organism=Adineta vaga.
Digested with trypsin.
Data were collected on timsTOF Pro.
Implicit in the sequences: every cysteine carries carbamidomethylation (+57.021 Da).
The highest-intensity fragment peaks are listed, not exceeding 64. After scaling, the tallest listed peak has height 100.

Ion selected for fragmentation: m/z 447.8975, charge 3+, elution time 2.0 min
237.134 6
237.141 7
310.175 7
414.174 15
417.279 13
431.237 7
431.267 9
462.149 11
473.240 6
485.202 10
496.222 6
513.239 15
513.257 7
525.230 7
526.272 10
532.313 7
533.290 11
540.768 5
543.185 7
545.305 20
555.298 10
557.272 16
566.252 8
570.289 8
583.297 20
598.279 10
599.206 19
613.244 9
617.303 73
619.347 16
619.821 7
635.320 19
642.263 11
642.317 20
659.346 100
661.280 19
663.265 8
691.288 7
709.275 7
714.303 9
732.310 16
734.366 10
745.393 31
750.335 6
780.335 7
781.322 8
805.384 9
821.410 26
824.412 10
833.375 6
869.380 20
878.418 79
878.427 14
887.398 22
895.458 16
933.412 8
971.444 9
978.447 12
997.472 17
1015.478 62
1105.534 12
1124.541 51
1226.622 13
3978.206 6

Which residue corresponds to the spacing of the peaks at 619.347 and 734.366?
Gap 115.019: aspartate (D), residue mass 115.027.

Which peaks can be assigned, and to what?
417.279,y4
532.313,y5
619.347,y6
310.175,y6 2+
734.366,y7
821.410,y8
878.418,y9
1015.478,y10
1124.541,b11
598.279,b12 2+
997.472,y10-H2O

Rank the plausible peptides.
NIVHGSDSDKAAK
Estimated confidence: high